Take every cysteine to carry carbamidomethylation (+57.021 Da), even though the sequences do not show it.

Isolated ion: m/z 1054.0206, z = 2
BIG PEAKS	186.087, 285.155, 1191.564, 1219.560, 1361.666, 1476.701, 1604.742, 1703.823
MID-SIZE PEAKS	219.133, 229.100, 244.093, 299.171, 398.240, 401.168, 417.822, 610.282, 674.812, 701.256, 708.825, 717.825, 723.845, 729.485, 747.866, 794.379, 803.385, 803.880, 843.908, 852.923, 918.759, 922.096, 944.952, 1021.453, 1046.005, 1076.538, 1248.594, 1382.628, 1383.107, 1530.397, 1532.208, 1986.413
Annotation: y2 at 219.133; b10 at 1076.538; b11 at 1191.564; b12 at 1248.594; b13 at 1361.666; b14 at 1476.701; b15 at 1604.742; b16 at 1703.823; b18++ at 944.952; b15-NH3++ at 794.379; b16-NH3++ at 843.908; internal GQ at 186.087; internal DQ at 244.093; internal QVG at 285.155; internal GQI at 299.171; internal VGQI at 398.240; internal DGLD at 401.168
Possible identities: {"GLSPLDNHELDGLDQVGQIS": 0.90}
PTMs: none | Protein match: Liprin-beta-2 (Ppfibp2, O35711) | Residues: 863-882 | Precursor neutral mass: 2106.027 Da

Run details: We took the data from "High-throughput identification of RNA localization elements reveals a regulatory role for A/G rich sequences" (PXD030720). Organism: Mus musculus. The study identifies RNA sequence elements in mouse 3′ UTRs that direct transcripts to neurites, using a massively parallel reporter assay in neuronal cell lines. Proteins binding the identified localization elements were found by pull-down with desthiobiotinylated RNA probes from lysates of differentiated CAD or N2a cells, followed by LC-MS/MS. The sample: material: RNA pull-down eluate from differentiated neuronal cell lysate; extract: desthiobiotinylated RNA affinity purification. Enzymatic digestion was performed using trypsin. MS instrument: Q Exactive HF. Charge deconvolution was applied to those fragments whose charge was readable.